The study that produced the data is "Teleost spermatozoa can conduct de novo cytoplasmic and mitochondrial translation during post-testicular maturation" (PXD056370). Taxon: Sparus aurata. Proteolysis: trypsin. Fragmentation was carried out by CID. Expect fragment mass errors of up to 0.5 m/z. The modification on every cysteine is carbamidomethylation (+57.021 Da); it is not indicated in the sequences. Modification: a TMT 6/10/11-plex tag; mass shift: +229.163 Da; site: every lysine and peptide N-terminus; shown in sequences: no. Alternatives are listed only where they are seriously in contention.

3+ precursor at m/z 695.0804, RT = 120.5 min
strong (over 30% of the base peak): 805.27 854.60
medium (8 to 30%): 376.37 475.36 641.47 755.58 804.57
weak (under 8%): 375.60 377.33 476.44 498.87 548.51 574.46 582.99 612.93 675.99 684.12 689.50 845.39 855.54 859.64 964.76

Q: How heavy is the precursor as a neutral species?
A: The value is 2082.219 Da, the product of (m/z − 1.00728) and 3.

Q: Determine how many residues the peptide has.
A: Residue count: 15.

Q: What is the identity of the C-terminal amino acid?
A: Lysine, symbol K.

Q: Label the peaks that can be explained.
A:
y1 376.37
y2 475.36
y3 574.46
y4 689.50
y6 859.64
b8++ 548.51
b9++ 612.93
b10++ 641.47
b12++ 755.58
b13++ 805.27
b14++ 854.60
y1 iso1 377.33
y2 iso1 476.44

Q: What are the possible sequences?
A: HVVFGQVVEGLDVVK
Certainty: 99%